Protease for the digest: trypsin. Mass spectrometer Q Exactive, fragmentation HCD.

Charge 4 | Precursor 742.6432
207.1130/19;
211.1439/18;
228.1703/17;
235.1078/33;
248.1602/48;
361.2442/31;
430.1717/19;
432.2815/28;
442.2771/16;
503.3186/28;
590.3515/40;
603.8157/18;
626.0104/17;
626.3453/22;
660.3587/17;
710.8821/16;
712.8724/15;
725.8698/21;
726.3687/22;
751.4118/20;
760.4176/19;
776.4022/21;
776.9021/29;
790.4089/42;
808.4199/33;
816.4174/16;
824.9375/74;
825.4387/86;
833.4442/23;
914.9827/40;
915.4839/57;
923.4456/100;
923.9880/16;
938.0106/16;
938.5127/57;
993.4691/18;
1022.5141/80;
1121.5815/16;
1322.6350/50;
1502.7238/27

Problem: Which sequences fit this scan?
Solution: VVKPFTDANPHITVEPTVVDW[+31.9898]SAALTK [90%]

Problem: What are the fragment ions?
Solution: 923.4456: y8, 825.4387: b15^2 13C, 1022.5141: y9, 824.9375: b15^2, 915.4839: b17-H2O^2 13C, 248.1602: y2, 790.4089: y7-H2O, 914.9827: b17-H2O^2, 590.3515: y6, 808.4199: y7, 361.2442: y3, 432.2815: y4, 503.3186: y5, 751.4118: b14-H2O^2, 760.4176: b14^2, 603.8157: b11^2, 228.1703: int(VK), 660.3587: b12^2, 816.4174: b15-NH3^2, 710.8821: b13^2, 923.9880: b17^2, 1121.5815: y10

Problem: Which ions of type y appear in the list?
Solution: y2, y3, y4, y5, y6, y7, y8, y9 and y10.